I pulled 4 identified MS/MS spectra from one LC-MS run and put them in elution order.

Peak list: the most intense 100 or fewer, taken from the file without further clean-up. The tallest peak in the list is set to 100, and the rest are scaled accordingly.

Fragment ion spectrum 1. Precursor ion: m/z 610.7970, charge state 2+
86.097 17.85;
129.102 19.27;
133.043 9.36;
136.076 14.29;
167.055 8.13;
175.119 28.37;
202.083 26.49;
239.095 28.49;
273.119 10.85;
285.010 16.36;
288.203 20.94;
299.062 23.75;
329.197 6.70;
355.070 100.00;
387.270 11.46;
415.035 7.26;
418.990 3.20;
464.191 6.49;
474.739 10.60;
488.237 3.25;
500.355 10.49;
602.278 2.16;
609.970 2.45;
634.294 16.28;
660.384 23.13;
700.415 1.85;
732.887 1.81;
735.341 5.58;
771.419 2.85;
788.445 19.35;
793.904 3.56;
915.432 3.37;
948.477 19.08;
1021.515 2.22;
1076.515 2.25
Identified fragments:
m/z 175.119: y1+ +R
m/z 288.203: y2+ +L
m/z 387.270: y3+ +V
m/z 500.355: y4+ +L
m/z 660.384: y5+ +C(cam)
m/z 788.445: y6+ +Q
m/z 948.477: y7+ +C(cam)
m/z 474.739: y7++
m/z 202.083: b3+ +SGG
m/z 273.119: b4+ +A
m/z 771.419: y6-NH3+
m/z 602.278: parent-NH3++
m/z 86.097: L/I immonium
m/z 133.043: C(cam) immonium
Peptide: SGGAC(cam)QC(cam)LVLR 99%
Calculated monoisotopic mass: 1219.5802 Da; Error: -0.6 ppm; Observed mass: 1219.579 Da

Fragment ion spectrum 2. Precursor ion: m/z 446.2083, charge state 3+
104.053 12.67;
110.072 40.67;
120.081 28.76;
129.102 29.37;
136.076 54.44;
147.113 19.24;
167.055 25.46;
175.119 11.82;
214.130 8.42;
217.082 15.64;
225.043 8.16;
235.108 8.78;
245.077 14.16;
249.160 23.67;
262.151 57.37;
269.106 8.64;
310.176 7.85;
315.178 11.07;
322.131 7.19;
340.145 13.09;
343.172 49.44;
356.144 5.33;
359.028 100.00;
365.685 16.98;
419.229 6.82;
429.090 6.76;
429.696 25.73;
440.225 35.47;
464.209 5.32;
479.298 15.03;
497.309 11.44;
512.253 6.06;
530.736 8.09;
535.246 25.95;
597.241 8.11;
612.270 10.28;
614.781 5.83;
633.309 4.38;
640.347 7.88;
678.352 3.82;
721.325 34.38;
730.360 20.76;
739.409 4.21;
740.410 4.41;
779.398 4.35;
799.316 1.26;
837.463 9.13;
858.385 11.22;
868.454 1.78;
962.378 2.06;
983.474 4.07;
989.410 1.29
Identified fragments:
m/z 175.119: y1+ +R
m/z 262.151: y2+ +S
m/z 464.209: y4+ +SD
m/z 535.246: y5+ +A
m/z 721.325: y6+ +W
m/z 858.385: y7+ +H
m/z 429.696: y7++
m/z 530.736: y9++ +AM
m/z 612.270: y10++ +Y
m/z 249.160: a2+
m/z 340.145: int AMH
m/z 104.053: M immonium
m/z 110.072: H immonium
m/z 136.076: Y immonium
Peptide: IYAMHWASDSR 99%
Calculated monoisotopic mass: 1335.6030 Da; Error: +0.0 ppm; Source protein: Guanine nucleotide-binding protein subunit beta-1 (gpb-1, P17343); Observed mass: 1335.603 Da

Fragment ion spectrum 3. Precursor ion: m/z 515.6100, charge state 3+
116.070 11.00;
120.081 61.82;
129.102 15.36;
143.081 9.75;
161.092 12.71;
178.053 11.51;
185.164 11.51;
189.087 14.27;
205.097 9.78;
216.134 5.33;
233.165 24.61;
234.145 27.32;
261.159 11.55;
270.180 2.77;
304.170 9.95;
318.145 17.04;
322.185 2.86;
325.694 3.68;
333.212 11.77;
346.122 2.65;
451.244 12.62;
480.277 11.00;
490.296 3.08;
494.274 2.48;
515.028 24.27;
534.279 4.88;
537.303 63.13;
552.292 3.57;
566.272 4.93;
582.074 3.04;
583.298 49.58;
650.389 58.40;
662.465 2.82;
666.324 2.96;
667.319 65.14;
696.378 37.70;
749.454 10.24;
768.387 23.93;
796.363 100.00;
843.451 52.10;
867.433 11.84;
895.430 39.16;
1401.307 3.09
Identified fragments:
m/z 234.145: y2+ +SK
m/z 333.212: y3+ +V
m/z 480.277: y4+ +F
m/z 537.303: y5+ +G
m/z 650.389: y6+ +I
m/z 325.694: y6++
m/z 749.454: y7+ +V
m/z 451.244: b3+ +RFF
m/z 552.292: b4+ +T
m/z 667.319: b5+ +D
m/z 796.363: b6+ +E
m/z 895.430: b7+ +V
m/z 129.102: y1-H2O+
m/z 216.134: y2-H2O+
m/z 534.279: b4-H2O+
m/z 867.433: a7+
m/z 205.097: int GF
m/z 270.180: int VIG
m/z 346.122: int TDE
m/z 120.081: F immonium
Peptide: RFFTDEVIGFVSK 99%
Calculated monoisotopic mass: 1543.8035 Da; Error: +3.0 ppm; Source protein: Dual specificity mitogen-activated protein kinase kinase mek-2 (mek-2, Q10664); Observed mass: 1543.808 Da

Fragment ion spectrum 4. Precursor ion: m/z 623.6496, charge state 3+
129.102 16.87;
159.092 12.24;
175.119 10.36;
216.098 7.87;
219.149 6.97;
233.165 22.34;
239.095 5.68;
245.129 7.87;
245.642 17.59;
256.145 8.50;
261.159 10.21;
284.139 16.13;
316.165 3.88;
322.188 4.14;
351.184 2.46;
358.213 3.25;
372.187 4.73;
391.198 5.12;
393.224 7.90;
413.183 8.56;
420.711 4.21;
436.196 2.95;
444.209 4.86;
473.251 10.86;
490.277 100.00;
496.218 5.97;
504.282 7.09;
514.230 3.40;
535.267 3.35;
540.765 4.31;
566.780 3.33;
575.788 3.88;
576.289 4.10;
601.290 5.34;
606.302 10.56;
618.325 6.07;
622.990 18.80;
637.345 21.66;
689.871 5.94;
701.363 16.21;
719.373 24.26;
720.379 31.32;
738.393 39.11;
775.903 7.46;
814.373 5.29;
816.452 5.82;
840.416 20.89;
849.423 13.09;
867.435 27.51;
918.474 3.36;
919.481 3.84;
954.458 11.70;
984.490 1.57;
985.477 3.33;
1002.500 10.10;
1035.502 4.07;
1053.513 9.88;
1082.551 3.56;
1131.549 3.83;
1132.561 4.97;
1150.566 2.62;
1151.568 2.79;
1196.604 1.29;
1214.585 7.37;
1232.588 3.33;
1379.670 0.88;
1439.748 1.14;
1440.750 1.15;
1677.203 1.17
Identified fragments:
m/z 175.119: y1+ +R
m/z 322.188: y2+ +F
m/z 393.224: y3+ +A
m/z 490.277: y4+ +P
m/z 245.642: y4++
m/z 637.345: y5+ +F
m/z 738.393: y6+ +T
m/z 867.435: y7+ +E
m/z 1053.513: y8+ +W
m/z 1150.566: y9+ +P
m/z 575.788: y9++
m/z 391.198: b3+ +KFD
m/z 504.282: b4+ +L
m/z 618.325: b5+ +N
m/z 719.373: b6+ +T
m/z 1002.500: b8+ +PW
m/z 1131.549: b9+ +E
m/z 1232.588: b10+ +T
m/z 1379.670: b11+ +F
m/z 473.251: y4-NH3+
m/z 720.379: y6-H2O+
m/z 849.423: y7-H2O+
m/z 1035.502: y8-H2O+
m/z 1132.561: y9-H2O+
m/z 566.780: y9-H2O++
m/z 701.363: b6-H2O+
m/z 351.184: b6-H2O++
m/z 984.490: b8-H2O+
m/z 985.477: b8-NH3+
m/z 1214.585: b10-H2O+
m/z 216.098: int NT
m/z 245.129: int FP
m/z 256.145: int PW-CO
m/z 284.139: int PW
m/z 316.165: int FPA
m/z 413.183: int PWE
m/z 444.209: int DLNT
m/z 514.230: int TPWE
m/z 159.092: W immonium
m/z 576.289: y9++ isotope
m/z 1151.568: y9+ isotope
Peptide: KFDLNTPWETFPAFR 99%
Calculated monoisotopic mass: 1867.9257 Da; Error: +0.7 ppm; Source protein: NADH dehydrogenase [ubiquinone] iron-sulfur protein 3, mitochondrial (nuo-2, Q86NC2); Observed mass: 1867.927 Da

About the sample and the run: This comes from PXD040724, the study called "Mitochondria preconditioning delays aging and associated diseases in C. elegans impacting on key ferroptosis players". Sample species: Caenorhabditis elegans. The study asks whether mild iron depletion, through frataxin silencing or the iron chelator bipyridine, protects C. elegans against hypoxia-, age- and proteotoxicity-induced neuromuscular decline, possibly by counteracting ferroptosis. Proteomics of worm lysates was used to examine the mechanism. Recorded for this sample: material: whole worms; extract: tryptic digest of worm lysate. Proteolysis: trypsin. Mass spectrometer: Q Exactive.